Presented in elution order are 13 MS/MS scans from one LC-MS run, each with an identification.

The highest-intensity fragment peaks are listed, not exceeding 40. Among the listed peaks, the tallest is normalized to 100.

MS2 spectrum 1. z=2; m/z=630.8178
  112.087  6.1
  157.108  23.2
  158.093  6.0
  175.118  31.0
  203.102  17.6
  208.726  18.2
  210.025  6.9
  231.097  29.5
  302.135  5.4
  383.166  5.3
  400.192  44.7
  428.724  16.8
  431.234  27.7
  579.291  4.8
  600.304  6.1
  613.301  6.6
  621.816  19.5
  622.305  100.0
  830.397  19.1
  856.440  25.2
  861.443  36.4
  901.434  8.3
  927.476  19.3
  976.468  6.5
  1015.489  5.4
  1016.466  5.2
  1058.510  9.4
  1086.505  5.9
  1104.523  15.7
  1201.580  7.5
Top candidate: RQDSITEANAR (confident)
Annotated peaks: imm(R-NH3) 112.087; y1-H2O 157.108; y1-NH3 158.093; y1 175.118; internal-TE-CO 203.102; internal-TE 231.097; internal-TEA 302.135; b3-NH3 383.166; b3 400.192; y4 431.234; b5 600.304; precursor-H2O^2 621.816; precursor-NH3^2 622.305; b7 830.397; y8 861.443; b8 901.434; y9 976.468; b10 1086.505; y10 1104.523

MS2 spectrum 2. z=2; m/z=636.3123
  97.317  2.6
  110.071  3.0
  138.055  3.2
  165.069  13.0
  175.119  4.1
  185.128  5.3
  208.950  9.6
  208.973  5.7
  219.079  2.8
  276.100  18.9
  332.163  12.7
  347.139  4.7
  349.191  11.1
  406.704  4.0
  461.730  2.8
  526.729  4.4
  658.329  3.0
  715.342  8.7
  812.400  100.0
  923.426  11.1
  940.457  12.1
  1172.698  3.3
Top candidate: IAM[+15.9949]QPGGPQGSGR (confident)
Annotated peaks: y1 175.119; b2 185.128; internal-AM[+15.9949] 219.079; internal-M[+15.9949]Q 276.100; b3 332.163; internal-AM[+15.9949]Q 347.139; y9^2 406.704; y10-H2O^2 461.730; y7 658.329; y8 715.342; y9 812.400; y10-NH3 923.426; y10 940.457

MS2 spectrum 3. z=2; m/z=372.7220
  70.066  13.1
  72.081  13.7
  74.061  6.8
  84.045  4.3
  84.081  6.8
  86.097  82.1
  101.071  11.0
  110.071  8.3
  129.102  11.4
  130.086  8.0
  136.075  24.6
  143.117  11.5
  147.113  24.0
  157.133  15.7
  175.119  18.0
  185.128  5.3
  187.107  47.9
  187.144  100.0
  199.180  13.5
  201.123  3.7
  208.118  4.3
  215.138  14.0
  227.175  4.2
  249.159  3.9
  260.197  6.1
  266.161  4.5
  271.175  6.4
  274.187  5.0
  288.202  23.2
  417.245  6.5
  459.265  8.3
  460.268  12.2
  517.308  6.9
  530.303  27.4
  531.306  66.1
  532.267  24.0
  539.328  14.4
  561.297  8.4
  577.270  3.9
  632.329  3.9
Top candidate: TIAGGIGR (probable)
Annotated peaks: a1 74.061; imm(L/I) 86.097; y1 175.119; a2 187.144; b2 215.138; y5 459.265; y6 530.303

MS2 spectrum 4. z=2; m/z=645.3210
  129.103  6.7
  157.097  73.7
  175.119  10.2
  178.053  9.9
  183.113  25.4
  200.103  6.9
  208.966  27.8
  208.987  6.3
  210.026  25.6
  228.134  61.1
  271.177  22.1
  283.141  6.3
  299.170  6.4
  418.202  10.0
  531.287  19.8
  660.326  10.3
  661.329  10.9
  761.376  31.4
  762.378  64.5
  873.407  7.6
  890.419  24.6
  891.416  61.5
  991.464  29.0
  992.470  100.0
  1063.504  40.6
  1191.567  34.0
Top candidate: VGAATETELNER (confident)
Annotated peaks: a2 129.103; b2 157.097; y1 175.119; internal-GAA 200.103; b3 228.134; a4 271.177; b4 299.170; y3 418.202; y4 531.287; y5 660.326; y6 761.376; y7 890.419; y8 991.464

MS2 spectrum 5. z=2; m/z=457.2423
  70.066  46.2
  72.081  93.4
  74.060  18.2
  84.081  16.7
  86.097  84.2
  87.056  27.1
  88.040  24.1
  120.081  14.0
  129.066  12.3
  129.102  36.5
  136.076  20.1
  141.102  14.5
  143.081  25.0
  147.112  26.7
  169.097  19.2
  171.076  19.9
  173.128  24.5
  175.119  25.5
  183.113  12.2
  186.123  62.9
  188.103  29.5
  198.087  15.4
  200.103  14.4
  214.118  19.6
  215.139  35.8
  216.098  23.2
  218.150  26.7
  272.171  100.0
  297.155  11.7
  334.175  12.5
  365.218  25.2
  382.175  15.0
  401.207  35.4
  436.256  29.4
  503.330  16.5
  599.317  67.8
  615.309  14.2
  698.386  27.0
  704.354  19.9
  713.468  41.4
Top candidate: NTVYAFAK (confident)
Annotated peaks: imm(V) 72.081; imm(T) 74.060; imm(K-NH3) 84.081; a1 87.056; imm(F) 120.081; y1-H2O 129.102; imm(Y) 136.076; y1 147.112; a2 188.103; b2-H2O 198.087; b2 216.098; y2 218.150; b3-H2O 297.155; internal-VYA 334.175; y3 365.218; internal-YAF 382.175; y4 436.256; y5 599.317; y6 698.386

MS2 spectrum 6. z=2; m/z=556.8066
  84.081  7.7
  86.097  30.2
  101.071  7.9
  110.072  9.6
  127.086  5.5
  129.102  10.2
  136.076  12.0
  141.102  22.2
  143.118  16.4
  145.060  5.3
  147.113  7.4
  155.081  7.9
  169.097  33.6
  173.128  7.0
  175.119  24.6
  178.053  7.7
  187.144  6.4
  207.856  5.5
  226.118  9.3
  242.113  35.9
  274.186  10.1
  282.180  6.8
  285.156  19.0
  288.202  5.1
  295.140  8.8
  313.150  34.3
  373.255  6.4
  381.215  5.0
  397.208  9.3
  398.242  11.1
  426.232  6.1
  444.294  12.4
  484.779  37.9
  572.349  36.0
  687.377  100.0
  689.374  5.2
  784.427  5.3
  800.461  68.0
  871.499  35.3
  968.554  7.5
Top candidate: SGPAIDQAVVR (confident)
Annotated peaks: imm(L/I) 86.097; imm(Q) 101.071; internal-GP-CO 127.086; internal-PA-CO 141.102; b2 145.060; internal-GP 155.081; internal-PA 169.097; y1 175.119; internal-GPA 226.118; b3 242.113; y2 274.186; internal-PAI 282.180; a4 285.156; b4-H2O 295.140; b4 313.150; y3 373.255; internal-PAID 397.208; a5 398.242; b5 426.232; y4 444.294; y9^2 484.779; y5 572.349; y6 687.377; y7 800.461; y8 871.499; y9 968.554

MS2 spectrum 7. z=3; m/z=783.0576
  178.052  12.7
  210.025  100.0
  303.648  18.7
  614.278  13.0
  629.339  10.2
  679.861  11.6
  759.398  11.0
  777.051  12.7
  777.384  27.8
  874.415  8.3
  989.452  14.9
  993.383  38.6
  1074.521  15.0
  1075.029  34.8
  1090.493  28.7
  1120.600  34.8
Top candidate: AQGTDVRPVPVHTDDEVGEVAR (probable)
Annotated peaks: y11^2 614.278; b12^2 629.339; b13^2 679.861; y7 759.398; precursor-H2O^3 777.051; precursor-NH3^3 777.384; y8 874.415; y9 989.452; y20^2 1074.521; y20^2 M+1 1075.029; y10 1090.493; b11 1120.600

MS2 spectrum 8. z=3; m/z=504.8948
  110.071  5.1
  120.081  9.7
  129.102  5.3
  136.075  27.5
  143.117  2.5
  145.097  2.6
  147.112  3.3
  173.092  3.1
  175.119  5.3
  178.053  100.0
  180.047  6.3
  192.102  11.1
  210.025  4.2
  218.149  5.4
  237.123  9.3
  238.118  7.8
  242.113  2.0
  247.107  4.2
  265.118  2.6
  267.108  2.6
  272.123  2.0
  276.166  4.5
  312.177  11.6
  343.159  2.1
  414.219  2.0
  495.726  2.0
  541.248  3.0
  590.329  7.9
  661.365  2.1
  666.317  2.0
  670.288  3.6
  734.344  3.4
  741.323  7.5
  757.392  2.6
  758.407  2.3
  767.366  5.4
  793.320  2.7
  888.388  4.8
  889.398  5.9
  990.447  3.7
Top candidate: YTASTTFAENDHR (confident)
Annotated peaks: imm(H) 110.071; imm(F) 120.081; imm(Y) 136.075; y1 175.119; a2 237.123; b2-H2O 247.107; b2 265.118; y2 312.177; y4 541.248; y5 670.288; y6 741.323; y7 888.388

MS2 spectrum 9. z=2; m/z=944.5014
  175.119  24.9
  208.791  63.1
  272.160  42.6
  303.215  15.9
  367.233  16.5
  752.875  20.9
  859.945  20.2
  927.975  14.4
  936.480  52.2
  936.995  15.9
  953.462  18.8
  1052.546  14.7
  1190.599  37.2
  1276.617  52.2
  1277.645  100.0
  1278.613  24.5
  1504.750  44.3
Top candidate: GITINISHVEYQTEKR (probable)
Annotated peaks: y1 175.119; b3 272.160; y2 303.215; b4-H2O 367.233; y7 953.462; y8 1052.546; y10 1276.617

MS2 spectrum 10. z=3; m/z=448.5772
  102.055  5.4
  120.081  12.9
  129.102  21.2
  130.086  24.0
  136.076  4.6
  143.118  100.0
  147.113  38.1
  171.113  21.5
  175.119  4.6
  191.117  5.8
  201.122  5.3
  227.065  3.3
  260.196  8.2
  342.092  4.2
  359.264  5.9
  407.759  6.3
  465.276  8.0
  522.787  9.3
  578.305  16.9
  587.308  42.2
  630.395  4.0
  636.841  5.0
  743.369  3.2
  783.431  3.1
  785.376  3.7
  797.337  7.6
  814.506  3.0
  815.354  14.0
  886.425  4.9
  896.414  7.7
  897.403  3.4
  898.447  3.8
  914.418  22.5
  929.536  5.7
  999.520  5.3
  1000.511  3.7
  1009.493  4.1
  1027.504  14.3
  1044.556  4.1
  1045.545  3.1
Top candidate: AVEDDAIRDVIK (confident)
Annotated peaks: imm(E) 102.055; y1-H2O 129.102; y1-NH3 130.086; a2 143.118; y1 147.113; b2 171.113; y2 260.196; y3 359.264; y7^2 407.759; y8^2 465.276; y9^2 522.787; y10-H2O^2 578.305; y10^2 587.308; y5 630.395; y11^2 636.841; y7 814.506; y8 929.536; y9 1044.556

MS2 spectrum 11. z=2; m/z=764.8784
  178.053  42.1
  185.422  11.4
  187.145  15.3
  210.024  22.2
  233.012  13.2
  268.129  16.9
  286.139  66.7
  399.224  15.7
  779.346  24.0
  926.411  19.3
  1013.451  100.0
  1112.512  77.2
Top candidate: TTTIVSFSTDETAR (probable)
Annotated peaks: b3-H2O 286.139; b4-H2O 399.224; y7 779.346; y8 926.411; y9 1013.451; y10 1112.512

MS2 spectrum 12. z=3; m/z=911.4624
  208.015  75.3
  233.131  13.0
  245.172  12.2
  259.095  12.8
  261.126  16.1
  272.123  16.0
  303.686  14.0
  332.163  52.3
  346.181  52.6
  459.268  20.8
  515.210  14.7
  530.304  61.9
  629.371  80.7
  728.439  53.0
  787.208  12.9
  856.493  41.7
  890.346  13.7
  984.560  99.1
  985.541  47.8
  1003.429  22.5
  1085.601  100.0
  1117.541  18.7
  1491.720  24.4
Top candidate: AAEENPDYLIETSTLTGAQVVALGNR (probable)
Annotated peaks: b3 272.123; y3 346.181; y4 459.268; b5 515.210; y5 530.304; y6 629.371; y7 728.439; y8 856.493; b8 890.346; y10 984.560; b9 1003.429; y11 1085.601

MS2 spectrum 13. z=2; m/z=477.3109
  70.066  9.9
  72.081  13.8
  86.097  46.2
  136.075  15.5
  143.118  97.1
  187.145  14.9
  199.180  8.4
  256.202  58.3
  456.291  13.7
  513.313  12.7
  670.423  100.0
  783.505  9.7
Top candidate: GLLTLPIAR (probable)
Annotated peaks: imm(P) 70.066; imm(L/I) 86.097; a2 143.118; a3 256.202; y4 456.291; y6 670.423; y7 783.505

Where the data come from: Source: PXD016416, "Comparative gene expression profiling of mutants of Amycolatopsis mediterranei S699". The material is from Amycolatopsis mediterranei S699. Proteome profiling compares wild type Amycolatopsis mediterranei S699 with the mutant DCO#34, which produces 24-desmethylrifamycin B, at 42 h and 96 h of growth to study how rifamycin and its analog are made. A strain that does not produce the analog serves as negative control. Sample conditions: material: cells. Digestion: trypsin. The instrument used was Q Exactive.